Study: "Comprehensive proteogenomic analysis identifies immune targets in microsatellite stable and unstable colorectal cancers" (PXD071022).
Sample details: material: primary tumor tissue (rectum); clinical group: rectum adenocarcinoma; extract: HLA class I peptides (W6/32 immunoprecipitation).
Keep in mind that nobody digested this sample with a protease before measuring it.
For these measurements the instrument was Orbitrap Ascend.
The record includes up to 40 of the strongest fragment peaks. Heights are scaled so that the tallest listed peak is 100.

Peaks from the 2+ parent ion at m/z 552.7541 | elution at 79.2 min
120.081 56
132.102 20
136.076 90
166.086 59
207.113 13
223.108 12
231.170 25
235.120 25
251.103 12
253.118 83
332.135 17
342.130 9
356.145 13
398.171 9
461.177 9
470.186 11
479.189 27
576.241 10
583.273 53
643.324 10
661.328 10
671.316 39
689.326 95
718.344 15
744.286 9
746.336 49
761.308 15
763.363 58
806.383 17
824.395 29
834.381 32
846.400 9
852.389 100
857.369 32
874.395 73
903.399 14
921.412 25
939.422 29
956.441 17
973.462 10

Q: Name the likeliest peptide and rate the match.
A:
* HPDEPLYSF [99%]

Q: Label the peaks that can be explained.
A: 166.086 = y1, 253.118 = y2, 235.120 = b2, 479.189 = b4, 576.241 = b5, 689.326 = b6, 852.389 = b7, 939.422 = b8, 398.171 = y3-H2O, 332.135 = b3-H2O, 461.177 = b4-H2O, 671.316 = b6-H2O, 834.381 = b7-H2O, 921.412 = b8-H2O, 661.328 = a6, 824.395 = a7, 223.108 = internal YS-CO, 251.103 = internal YS, 342.130 = internal PDE, 120.081 = imm(F), 136.076 = imm(Y)
Further peaks fit a co-eluting peptide: LPEENYQVL, 2+, precursor 552.78. Ions: 132.102 = y1, 231.170 = y2, 583.273 = b5, 746.336 = b6, 874.395 = b7, 973.462 = b8